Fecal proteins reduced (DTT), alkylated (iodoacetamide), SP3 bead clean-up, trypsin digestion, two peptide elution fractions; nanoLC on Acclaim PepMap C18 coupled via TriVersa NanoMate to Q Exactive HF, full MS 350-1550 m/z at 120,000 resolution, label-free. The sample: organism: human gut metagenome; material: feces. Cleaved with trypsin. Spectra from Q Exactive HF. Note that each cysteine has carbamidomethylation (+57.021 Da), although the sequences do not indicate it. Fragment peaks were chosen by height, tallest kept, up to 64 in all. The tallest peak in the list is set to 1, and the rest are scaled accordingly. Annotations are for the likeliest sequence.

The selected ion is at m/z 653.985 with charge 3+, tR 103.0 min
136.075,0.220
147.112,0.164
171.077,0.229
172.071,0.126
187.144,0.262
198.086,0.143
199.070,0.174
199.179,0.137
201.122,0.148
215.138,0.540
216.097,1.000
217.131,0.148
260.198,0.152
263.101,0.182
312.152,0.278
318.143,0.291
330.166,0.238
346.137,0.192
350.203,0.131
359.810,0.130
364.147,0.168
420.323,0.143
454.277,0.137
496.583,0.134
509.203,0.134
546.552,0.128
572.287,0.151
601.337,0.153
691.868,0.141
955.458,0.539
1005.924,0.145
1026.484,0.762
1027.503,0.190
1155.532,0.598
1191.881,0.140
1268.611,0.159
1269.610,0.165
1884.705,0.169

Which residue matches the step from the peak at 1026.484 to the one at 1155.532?
The difference is 129.048, which corresponds to glutamate (E), residue mass 129.043.

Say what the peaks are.
147.112: y1 | 260.198: y2 | 454.277: y4 | 601.337: y5 | 955.458: y8 | 1026.484: y9 | 1155.532: y10 | 1268.611: y11 | 216.097: b2 | 198.086: b2-H2O | 199.070: b2-NH3 | 346.137: b3-NH3 | 187.144: internal-TL-CO | 215.138: internal-TL | 263.101: internal-FD | 312.152: internal-DTL-H2O | 330.166: internal-DTL | 364.147: internal-FDT | 1269.610: y11 iso1

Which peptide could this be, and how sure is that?
TNFDTLLEAGCHFGHLK (secure, 99%)

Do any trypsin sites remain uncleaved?
No, none.